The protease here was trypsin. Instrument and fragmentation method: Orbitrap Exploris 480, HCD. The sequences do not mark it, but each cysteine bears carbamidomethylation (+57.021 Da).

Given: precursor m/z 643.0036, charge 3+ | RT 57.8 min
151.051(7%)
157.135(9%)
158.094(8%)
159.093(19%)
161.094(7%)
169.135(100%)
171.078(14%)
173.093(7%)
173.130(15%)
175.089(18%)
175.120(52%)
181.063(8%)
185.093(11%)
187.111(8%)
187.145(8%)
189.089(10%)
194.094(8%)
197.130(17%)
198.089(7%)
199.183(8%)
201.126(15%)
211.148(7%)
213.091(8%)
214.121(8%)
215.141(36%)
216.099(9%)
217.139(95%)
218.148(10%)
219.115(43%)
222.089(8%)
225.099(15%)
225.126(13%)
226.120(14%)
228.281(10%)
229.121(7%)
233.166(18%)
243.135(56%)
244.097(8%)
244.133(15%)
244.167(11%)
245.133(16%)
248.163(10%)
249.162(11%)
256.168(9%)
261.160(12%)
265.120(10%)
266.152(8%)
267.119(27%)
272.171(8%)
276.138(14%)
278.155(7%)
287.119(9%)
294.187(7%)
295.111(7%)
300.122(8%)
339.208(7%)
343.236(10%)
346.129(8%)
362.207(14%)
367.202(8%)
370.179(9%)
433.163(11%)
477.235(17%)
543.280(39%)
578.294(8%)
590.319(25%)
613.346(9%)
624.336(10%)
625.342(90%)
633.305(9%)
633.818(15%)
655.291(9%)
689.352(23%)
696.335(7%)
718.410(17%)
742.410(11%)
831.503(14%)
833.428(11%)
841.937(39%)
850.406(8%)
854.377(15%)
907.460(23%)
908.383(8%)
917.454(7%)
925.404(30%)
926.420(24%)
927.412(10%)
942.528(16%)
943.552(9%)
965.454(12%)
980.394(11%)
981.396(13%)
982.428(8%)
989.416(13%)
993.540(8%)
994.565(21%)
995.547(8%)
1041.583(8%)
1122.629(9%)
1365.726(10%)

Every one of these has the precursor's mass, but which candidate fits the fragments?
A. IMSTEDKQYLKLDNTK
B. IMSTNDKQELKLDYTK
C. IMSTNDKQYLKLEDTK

Result: A, IMSTEDKQYLKLDNTK. How many b and y ions does each candidate match? 12 for A, 4 for B and 5 for C.

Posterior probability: 0.99
Peak assignments:
173.09 y3-NH3²⁺
217.14 a2
245.13 b2
248.16 y2
346.13 int TED
362.21 y3
433.16 int STED
477.24 y4
590.32 y5
718.41 y6
831.50 y7
833.43 y14-NH3²⁺
841.94 y14²⁺
907.46 y15²⁺
994.57 y8
1122.63 y9
1365.73 y11